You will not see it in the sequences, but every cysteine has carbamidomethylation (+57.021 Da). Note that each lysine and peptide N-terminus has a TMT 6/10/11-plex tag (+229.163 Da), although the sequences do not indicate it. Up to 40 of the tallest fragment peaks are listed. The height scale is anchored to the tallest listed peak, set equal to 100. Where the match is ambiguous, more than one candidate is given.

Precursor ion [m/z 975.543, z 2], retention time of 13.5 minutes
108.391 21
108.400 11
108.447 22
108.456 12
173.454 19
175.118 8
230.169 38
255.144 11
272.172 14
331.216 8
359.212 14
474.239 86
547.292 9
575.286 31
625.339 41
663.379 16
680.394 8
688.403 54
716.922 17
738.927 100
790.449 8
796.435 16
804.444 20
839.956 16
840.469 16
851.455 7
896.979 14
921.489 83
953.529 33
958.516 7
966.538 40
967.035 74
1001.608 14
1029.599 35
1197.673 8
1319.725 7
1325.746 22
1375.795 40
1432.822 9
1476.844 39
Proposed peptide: EDTPKPAQPGQAPR (prob. 99%)
Theoretical neutral mass: 1949.0736 Da
Share of listed intensity explained: 78%
Cleavages seen: 9 of 13
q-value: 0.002
Peak annotations: {"y1": 175.118, "y2": 272.172, "y6": 625.339, "y9": 921.489, "y11": 1375.795, "y11^2": 688.403, "y12": 1476.844, "y12^2": 738.927, "y13^2": 796.435, "b1": 359.212, "b2": 474.239, "b3": 575.286, "b5": 1029.599, "b7": 1197.673, "b8": 1325.746, "b8^2": 663.379, "b11^2": 804.444, "b12^2": 839.956, "y2-NH3": 255.144, "a1": 331.216, "a3": 547.292, "p-H2O^2": 966.538, "p-NH3^2": 967.035, "cleaved tag": 230.169}

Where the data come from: The analysed material came from Arabidopsis thaliana. Sample details: material: seedling. Cleavage enzyme: trypsin. Instrument and fragmentation method: Q Exactive, HCD.